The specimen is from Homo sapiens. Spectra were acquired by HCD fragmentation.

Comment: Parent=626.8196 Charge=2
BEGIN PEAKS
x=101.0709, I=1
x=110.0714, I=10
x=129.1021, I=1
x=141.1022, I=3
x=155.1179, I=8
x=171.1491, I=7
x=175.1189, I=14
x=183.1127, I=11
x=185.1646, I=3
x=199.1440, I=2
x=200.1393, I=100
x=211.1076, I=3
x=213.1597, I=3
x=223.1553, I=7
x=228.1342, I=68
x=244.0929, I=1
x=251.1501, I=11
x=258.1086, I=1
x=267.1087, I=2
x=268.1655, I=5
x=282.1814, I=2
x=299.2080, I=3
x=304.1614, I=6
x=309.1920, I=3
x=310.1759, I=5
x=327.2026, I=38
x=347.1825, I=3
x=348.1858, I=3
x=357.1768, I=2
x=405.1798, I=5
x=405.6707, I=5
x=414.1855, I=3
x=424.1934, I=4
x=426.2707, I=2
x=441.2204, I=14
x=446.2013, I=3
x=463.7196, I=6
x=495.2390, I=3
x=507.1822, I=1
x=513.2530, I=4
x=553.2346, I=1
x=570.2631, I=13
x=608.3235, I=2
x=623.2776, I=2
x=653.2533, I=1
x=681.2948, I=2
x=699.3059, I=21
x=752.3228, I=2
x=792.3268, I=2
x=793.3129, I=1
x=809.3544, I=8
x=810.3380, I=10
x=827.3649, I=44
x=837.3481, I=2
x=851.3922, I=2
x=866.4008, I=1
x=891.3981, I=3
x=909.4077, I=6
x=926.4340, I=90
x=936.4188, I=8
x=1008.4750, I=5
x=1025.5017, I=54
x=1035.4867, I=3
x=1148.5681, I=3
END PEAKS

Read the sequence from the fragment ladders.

With m/z 626.8196 and charge 2+, the precursor has a neutral mass of 1251.625 Da.

y ladder, read from the C-terminal end, beginning with water plus a proton (19.018):
y1 175.1189: +156.1011 = R
y2 304.1614: +129.0425 = E
y3 441.2204: +137.0590 = H
y4 570.2631: +129.0427 = E
y5 699.3059: +129.0428 = E
y6 827.3649: +128.0590 = Q
y7 926.4340: +99.0691 = V
y8 1025.5017: +99.0677 = V
Step from the final y ion to the whole peptide (MH+): 227.13 = a gap that may be A + R, or L/I + N, or Q + V (this step gives no order)

b fragments, read from the N-terminus, starting with one proton (1.007):
b2 228.1342: +227.1269 = a gap that may be A + R, or L/I + N, or Q + V (this step gives no order)
b3 327.2026: +99.0684 = V
b4 426.2707: +99.0681 = V

What the steps support is [227.1269 Da]VVQEEHER; they leave the rest open.

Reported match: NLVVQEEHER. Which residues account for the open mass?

NL accounts for the 227.1269 gap (calc. 227.127).
The peptide's calculated mass is 1251.621 Da.

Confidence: very high
Ion assignments: {"y1": 175.1189, "y2": 304.1614, "y3": 441.2204, "y4": 570.2631, "y5": 699.3059, "y6": 827.3649, "y6²⁺": 414.1855, "y7": 926.4340, "y7²⁺": 463.7196, "y8": 1025.5017, "y8²⁺": 513.2530, "b2": 228.1342, "b3": 327.2026, "b4": 426.2707, "y3-NH3": 424.1934, "y4-NH3": 553.2346, "y5-H2O": 681.2948, "y6-H2O": 809.3544, "y6-NH3": 810.3380, "y6-H2O²⁺": 405.1798, "y6-NH3²⁺": 405.6707, "y7-NH3": 909.4077, "y8-NH3": 1008.4750, "b2-NH3": 211.1076, "b3-H2O": 309.1920, "b3-NH3": 310.1759, "a2": 200.1393, "a3": 299.2080, "VV-CO internal": 171.1491, "LV-CO internal": 185.1646, "VV internal": 199.1440, "LV internal": 213.1597, "QE internal": 258.1086, "EH internal": 267.1087, "VQE internal": 357.1768, "Q immonium": 101.0709, "H immonium": 110.0714}